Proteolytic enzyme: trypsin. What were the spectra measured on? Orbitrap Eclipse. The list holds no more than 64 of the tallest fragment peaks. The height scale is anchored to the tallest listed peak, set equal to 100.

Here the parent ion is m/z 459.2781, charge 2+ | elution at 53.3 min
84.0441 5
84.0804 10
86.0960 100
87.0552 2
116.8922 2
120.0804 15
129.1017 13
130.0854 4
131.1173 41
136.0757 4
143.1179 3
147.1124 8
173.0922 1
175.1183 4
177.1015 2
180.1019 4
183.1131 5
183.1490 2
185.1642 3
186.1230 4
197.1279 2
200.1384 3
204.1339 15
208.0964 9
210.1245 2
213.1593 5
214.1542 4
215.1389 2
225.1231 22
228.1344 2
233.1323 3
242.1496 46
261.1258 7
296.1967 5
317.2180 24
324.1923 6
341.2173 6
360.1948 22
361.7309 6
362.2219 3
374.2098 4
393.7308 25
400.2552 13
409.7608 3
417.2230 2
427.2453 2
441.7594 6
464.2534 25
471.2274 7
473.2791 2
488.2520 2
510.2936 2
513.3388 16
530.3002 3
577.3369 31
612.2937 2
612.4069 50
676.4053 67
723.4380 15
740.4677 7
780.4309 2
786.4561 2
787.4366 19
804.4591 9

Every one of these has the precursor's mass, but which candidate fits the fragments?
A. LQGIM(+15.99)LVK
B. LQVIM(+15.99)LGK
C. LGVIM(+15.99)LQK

Answer: B, LQVIM(+15.99)LGK. Matched b and y fragment ions: 4 for A, 9 for B and 3 for C.

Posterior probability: 99%
Interpreted peaks:
m/z 84.0441: imm. Q-NH3
m/z 84.0804: imm. K-NH3
m/z 86.0960: imm. L/I
m/z 129.1017: y1-H2O
m/z 130.0854: y1-NH3
m/z 147.1124: y1
m/z 185.1642: int(VI-CO)
m/z 186.1230: y2-H2O
m/z 200.1384: int(QV-CO)
m/z 204.1339: y2
m/z 213.1593: int(VI)
m/z 214.1542: a2
m/z 225.1231: b2-NH3
m/z 228.1344: int(QV)
m/z 233.1323: int(IM(+15.99)-CO)
m/z 242.1496: b2
m/z 261.1258: int(IM(+15.99))
m/z 317.2180: y3
m/z 324.1923: b3-NH3
m/z 341.2173: b3
m/z 360.1948: int(VIM(+15.99))
m/z 374.2098: int(IM(+15.99)L)
m/z 400.2552: y4-CH4SO
m/z 464.2534: y4
m/z 473.2791: int(VIM(+15.99)L)
m/z 488.2520: int(QVIM(+15.99))
m/z 513.3388: y5-CH4SO
m/z 577.3369: y5
m/z 612.4069: y6-CH4SO
m/z 676.4053: y6
m/z 740.4677: y7-CH4SO
m/z 787.4366: y7-NH3
m/z 804.4591: y7